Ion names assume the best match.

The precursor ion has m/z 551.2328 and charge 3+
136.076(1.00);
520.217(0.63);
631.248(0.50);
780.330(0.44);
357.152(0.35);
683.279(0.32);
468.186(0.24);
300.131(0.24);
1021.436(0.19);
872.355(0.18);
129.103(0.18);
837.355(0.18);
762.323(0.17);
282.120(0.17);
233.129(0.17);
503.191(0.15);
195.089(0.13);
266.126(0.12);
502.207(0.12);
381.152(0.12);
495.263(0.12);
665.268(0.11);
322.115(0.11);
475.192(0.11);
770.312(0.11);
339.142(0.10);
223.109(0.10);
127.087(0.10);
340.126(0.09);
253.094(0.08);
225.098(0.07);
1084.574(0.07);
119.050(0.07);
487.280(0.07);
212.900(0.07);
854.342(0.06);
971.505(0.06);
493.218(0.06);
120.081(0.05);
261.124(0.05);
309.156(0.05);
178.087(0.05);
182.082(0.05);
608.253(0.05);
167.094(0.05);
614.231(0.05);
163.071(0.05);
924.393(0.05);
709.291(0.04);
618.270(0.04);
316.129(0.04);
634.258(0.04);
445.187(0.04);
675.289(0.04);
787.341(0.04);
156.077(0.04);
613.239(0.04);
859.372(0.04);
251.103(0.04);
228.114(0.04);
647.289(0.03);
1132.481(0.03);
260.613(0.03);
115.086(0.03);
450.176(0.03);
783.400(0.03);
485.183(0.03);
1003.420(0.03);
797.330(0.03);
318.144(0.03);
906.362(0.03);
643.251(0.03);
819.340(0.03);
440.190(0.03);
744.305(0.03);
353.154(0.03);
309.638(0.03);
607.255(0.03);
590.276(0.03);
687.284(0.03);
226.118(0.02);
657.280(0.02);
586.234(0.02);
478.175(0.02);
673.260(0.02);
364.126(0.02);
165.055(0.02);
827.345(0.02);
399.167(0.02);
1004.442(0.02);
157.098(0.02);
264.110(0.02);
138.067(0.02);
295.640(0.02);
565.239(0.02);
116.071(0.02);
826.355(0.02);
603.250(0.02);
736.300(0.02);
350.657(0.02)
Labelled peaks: y2 +SG (163.07), y3 +H (300.13), y4 +G (357.15), y5 +Y (520.22), y5++ (260.61), y6 +Y (683.28), y7 +P (780.33), y8 +G (837.36), y9 +S (924.39), y10 +P (1021.44), b2 +YS (251.10), b4 +DH (503.19), b5 +Q (631.25), b5++ (316.13), b8 +PSG (872.36), b10 +PY (1132.48), y3-H2O (282.12), y4-H2O (339.14), y5-H2O (502.21), y6-H2O (665.27), y7-H2O (762.32), y8-H2O (819.34), y10-H2O (1003.42), b4-H2O (485.18), b5-H2O (613.24), b7-H2O (797.33), b7-H2O++ (399.17), b8-H2O (854.34), b13-H2O++ (736.30), a2 (223.11), a4 (475.19), a5 (603.25), internal-GH-CO (167.09), internal-GH (195.09), internal-HS (225.10), internal-QP (226.12), internal-PY-CO (233.13), internal-DH (253.09), internal-PY (261.12), internal-HQ (266.13), internal-GPY (318.14), internal-SDH-H2O (322.12), internal-SDH (340.13), internal-DHQ (381.15), internal-YGHS (445.19), internal-SDHQ (468.19), internal-PYYGH (618.27), imm. Y (136.08)
Suggested sequence: YSDHQPSGPYYGHSG (prob. 99%)
Mods: none
Cleavages seen: 11 of 14
From protein: Transcription factor SOX-10 (SOX10, P56693)
Protein's organism: Homo sapiens
Measured neutral mass: 1650.677 Da
Stretches of unproven order: Y1-S2, D3-H4, S14-G15

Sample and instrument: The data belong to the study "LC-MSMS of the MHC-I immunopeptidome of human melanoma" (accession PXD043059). Organism: Homo sapiens. Conditions of this sample: extract: MHC class I immunoprecipitated peptides. Digestion: none; peptides measured without protease treatment. Instrument = orbitrap.